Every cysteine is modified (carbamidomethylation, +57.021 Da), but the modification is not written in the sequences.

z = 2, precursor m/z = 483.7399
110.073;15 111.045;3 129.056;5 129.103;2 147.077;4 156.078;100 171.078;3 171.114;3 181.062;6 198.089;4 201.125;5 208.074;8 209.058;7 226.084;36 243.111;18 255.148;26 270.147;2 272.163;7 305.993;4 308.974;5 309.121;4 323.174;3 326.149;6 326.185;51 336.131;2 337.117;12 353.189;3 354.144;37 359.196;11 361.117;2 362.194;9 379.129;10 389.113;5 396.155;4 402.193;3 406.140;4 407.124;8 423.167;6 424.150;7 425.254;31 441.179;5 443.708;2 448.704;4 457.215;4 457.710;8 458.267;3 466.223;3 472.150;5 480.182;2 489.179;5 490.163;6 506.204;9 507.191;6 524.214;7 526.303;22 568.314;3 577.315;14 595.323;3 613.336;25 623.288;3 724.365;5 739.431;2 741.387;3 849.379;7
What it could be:
* (-17.03)-QNQSTVAVH | confident, 99%
Mods: cyclisation to pyroglutamate on the N-terminus
Calculated mass: 965.4567 Da
Mass error: +8.9 ppm
Matched intensity: 74%
Assigned peaks: y1 (156.078), y2 (255.148), y3 (326.185), y4 (425.254), y5 (526.303), y6 (613.336), b2 (226.084), b3 (354.144), b4 (441.179), y6-H2O (595.323), y7-NH3 (724.365), y7-H2O^2+ (362.194), b2-H2O (208.074), b2-NH3 (209.058), b3-H2O (336.131), b3-NH3 (337.117), b4-H2O (423.167), b4-NH3 (424.150), b5-H2O (524.214), b6-H2O (623.288), a2 (198.089), a3 (326.149), int. VA (171.114), int. TV (201.125), int. NQ (243.111), int. TVA (272.163), int. STVA (359.196), imm(H) (110.073)

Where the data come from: The specimen is from Homo sapiens. For these spectra the fragmentation method was HCD.